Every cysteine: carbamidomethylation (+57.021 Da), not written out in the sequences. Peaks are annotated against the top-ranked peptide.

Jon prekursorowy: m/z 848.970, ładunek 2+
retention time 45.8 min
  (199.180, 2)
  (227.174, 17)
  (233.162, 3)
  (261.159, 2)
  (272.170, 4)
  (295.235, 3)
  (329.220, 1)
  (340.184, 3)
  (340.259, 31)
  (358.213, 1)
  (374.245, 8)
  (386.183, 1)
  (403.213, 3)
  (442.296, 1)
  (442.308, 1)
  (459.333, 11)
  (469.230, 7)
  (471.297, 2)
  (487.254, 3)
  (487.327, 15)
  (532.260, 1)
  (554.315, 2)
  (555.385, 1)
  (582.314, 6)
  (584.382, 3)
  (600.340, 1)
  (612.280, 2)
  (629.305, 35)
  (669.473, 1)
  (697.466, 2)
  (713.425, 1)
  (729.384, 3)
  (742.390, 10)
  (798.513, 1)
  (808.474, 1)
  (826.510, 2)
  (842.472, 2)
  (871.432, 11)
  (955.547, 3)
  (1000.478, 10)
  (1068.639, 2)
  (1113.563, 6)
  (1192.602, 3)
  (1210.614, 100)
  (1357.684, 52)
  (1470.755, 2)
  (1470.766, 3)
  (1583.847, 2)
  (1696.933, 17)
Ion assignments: 199.18 [a2]; 227.17 [b2]; 261.16 [int(IF)]; 272.17 [y2]; 340.18 [int(PLE)]; 340.26 [b3]; 358.21 [int(IFP)]; 374.25 [int(LIF)]; 386.18 [y3-NH3]; 403.21 [y3]; 459.33 [a4]; 469.23 [int(PLEE)]; 471.30 [int(LIFP)]; 487.25 [int(FPLE)]; 487.33 [b4]; 532.26 [y4]; 582.31 [int(PLEEL)]; 584.38 [b5]; 612.28 [y5-NH3]; 629.31 [y5]; 669.47 [a6]; 697.47 [b6]; 742.39 [y6]; 798.51 [a7]; 826.51 [b7]; 871.43 [y7]; 955.55 [b8]; 1000.48 [y8]; 1068.64 [b9]; 1113.56 [y9]; 1192.60 [y10-H2O]; 1210.61 [y10]; 1357.68 [y11]; 1470.77 [y12]; 1583.85 [y13]; 1696.93 [p]
Proposed peptide: ILIFPLEELPEMPR
Conf.: 99%
PTMs: none; Chemical formula: C80H129N17O21S; Theoretical neutral mass: 1695.9270 Da; Matched intensity: 94%; Bonds covered: 12 of 13; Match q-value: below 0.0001; Taxon: Caulobacter vibrioides; Residues whose order the peaks leave open: P13-R14

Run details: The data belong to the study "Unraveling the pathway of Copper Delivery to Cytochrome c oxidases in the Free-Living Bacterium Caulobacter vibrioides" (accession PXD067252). Taxon: Caulobacter vibrioides NA1000. The enzyme used for digestion was trypsin. Run on timsTOF Pro.